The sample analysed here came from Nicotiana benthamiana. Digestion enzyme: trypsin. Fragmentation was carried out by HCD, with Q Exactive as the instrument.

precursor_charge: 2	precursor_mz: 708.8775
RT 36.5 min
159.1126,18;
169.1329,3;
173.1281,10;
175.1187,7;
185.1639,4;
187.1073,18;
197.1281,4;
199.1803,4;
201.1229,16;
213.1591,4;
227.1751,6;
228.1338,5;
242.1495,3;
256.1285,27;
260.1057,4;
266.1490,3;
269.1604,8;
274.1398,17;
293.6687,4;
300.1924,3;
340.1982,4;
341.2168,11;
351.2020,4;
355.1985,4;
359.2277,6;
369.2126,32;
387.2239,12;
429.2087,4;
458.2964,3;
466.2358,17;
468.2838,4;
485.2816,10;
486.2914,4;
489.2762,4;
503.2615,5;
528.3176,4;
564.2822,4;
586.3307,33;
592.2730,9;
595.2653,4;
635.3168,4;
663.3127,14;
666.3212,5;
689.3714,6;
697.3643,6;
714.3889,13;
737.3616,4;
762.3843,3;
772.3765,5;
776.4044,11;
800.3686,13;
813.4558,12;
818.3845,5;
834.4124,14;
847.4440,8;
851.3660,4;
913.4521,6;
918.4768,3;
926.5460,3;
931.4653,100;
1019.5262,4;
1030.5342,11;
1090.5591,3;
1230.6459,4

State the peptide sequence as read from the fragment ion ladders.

The precursor has m/z 708.8775 and charge 2+, which gives a neutral mass of 1415.740 Da.

Stepping through the y ions from the C-terminus, beginning from water plus a proton (19.018):
y2 269.1604: +250.1426 = possibly H + L/I
y3 340.1982: +71.0378 = A
y4 503.2615: +163.0633 = Y
y5 666.3212: +163.0597 = Y
y6 737.3616: +71.0404 = A
y7 834.4124: +97.0508 = P
y8 931.4653: +97.0529 = P
y9 1030.5342: +99.0689 = V
y11 1230.6459: +200.1117 = possibly L/I + S, or T + V
Final y -> MH+: 186.10 = possibly S + V

b series, reading in from the N-terminus, initial value a proton (1.007):
b2 187.1073: +186.1000 = possibly S + V
b3 274.1398: +87.0325 = S
b4 387.2239: +113.0841 = L/I
b5 486.2914: +99.0675 = V

That gives [gap 186.1000]SLVPPAYYA[gap 250.1426]; these steps do not settle the rest. Any L could be I.

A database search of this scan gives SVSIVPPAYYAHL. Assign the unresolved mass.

186.1000 = SV (calculated 186.100)
250.1426 = HL (calculated 250.143)
The whole peptide comes to 1415.745 Da, against 1415.740 measured.

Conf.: 99%
Peak identities: 269.16 = y2; 340.20 = y3; 503.26 = y4; 666.32 = y5; 737.36 = y6; 834.41 = y7; 931.47 = y8; 466.24 = y8 2+; 1030.53 = y9; 1230.65 = y11; 187.11 = b2; 274.14 = b3; 387.22 = b4; 486.29 = b5; 256.13 = b3-H2O; 369.21 = b4-H2O; 468.28 = b5-H2O; 159.11 = a2; 359.23 = a4; 458.30 = a5; 169.13 = internal VP-CO; 173.13 = internal SI-CO; 185.16 = internal IV-CO; 197.13 = internal VP; 201.12 = internal SI; 213.16 = internal IV; 266.15 = internal PPA; 300.19 = internal VSI; 592.27 = internal PPAYY; 663.31 = internal PPAYYA